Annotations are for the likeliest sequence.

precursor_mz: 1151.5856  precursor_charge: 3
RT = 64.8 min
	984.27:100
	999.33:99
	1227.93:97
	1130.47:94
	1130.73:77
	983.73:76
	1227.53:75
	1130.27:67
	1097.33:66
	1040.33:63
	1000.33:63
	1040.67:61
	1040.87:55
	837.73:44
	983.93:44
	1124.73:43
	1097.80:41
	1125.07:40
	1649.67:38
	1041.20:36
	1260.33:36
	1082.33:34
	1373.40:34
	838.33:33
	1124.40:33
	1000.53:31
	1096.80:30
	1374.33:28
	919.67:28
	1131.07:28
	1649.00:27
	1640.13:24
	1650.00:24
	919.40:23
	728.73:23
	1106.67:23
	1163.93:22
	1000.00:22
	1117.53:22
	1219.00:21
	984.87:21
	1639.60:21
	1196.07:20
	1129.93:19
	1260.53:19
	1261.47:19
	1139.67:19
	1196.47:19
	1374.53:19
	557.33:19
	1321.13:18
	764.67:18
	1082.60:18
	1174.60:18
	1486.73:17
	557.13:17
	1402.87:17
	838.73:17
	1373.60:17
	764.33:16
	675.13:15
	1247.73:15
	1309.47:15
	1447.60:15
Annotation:
| m/z | ion |
|---|---|
| 675.13 | y5 |
| 999.33 | y8 |
| 1260.33 | y10 |
| 1373.40 | y11 |
| 1486.73 | y12 |
| 1106.67 | y18²⁺ |
| 557.33 | b4²⁺ |
| 728.73 | b7²⁺ |
| 764.33 | b8²⁺ |
| 837.73 | b9²⁺ |
| 919.67 | b10²⁺ |
| 984.27 | b11²⁺ |
| 1040.33 | b12²⁺ |
| 1096.80 | b13²⁺ |
| 1227.53 | b15²⁺ |
| 1640.13 | b22²⁺ |
Matches:
1. (tmtpro)-FNK(tmtpro)DQQSAFYEILNM(ox)PNLNEEQR | 99%
Modified residues: a TMTpro tag on the N-terminus, a TMTpro tag on K3 and oxidation on M15; Molecular formula: C139[13C]14H236N36[15N]4O48S; Monoisotopic mass: 3451.7327 Da; Mass error: +0.6 ppm; Intensity explained: 29%; Bond coverage: 12 of 22; Protein match: Immunoglobulin G-binding protein A (spa, P38507); Residues: 100-122; Organism: Staphylococcus aureus; Observed mass: 3451.735 Da; Stretches of unproven order: F1-D4, Q6-S7, N14-M15, P16-L18, N19-Q22

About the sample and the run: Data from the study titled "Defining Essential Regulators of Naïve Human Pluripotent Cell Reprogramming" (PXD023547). Sample source (organism): Homo sapiens. Sample conditions: material: pluripotent stem cell chromatin; extract: anti-PCGF3+5 chromatin immunoprecipitation (RIME). The sample was digested using trypsin. MS instrument: Orbitrap Fusion Lumos | fragmentation: CID. The fragment scans are low resolution (about ±0.5 m/z).